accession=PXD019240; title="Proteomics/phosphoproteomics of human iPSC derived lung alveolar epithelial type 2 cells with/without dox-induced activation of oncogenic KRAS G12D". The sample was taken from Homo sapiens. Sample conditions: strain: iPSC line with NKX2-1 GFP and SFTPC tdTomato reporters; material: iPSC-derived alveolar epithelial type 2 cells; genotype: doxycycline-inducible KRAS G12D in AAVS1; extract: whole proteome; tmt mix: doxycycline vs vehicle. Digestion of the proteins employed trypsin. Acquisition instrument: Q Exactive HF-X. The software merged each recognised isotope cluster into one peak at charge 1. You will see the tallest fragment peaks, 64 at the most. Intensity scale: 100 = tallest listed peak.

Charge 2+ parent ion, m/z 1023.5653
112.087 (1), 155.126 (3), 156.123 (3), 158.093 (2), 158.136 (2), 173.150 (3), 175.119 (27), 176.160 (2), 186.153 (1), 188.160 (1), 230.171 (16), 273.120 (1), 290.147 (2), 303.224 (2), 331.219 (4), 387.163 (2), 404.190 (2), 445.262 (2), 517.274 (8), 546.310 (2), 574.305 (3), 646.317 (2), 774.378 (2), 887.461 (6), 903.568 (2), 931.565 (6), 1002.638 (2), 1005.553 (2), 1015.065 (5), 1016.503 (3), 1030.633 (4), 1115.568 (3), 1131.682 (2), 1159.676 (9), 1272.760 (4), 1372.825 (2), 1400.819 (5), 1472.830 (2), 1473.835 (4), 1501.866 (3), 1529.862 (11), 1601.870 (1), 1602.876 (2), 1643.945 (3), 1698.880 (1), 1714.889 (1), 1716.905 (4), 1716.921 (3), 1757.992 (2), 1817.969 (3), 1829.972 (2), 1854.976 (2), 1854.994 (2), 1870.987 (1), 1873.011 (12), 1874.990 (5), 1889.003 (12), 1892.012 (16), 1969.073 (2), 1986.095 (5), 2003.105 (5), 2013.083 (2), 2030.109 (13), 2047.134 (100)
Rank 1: (tmt)-TNEK(tmt)VELQELNDR
Reliability: 0.99
Other possibilities: none
Mods: a TMT 6/10/11-plex tag on the N-terminus and a TMT 6/10/11-plex tag on K4
Elemental formula: C81[13C]8H150N22[15N]2O30
Mass error: +0.1 ppm
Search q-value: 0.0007
Precursor neutral mass: 2045.116 Da
Order taken from the database: none
Explained peaks: R-NH3 immonium (112.087), y_1-NH3+ (158.093), y_1+ (175.119), cleaved tag (230.171), y_2-NH3+ (273.120), y_2+ (290.147), a_1+ (303.224), b_1+ (331.219), y_3-NH3+ (387.163), y_3+ (404.190), b_2+ (445.262), y_4+ (517.274), a_3+ (546.310), b_3+ (574.305), y_5+ (646.317), y_6+ (774.378), y_7+ (887.461), a_4+ (903.568), b_4+ (931.565), a_5+ (1002.638), y_8+ (1016.503), b_5+ (1030.633), y_9+ (1115.568), a_6+ (1131.682), b_6+ (1159.676), b_7+ (1272.760), a_8+ (1372.825), b_8+ (1400.819), y_10+ (1472.830), a_9+ (1501.866), b_9+ (1529.862), y_11+ (1601.870), y_11+ isotope (1602.876), y_12-NH3+ (1698.880), b_12-NH3+ (1854.976)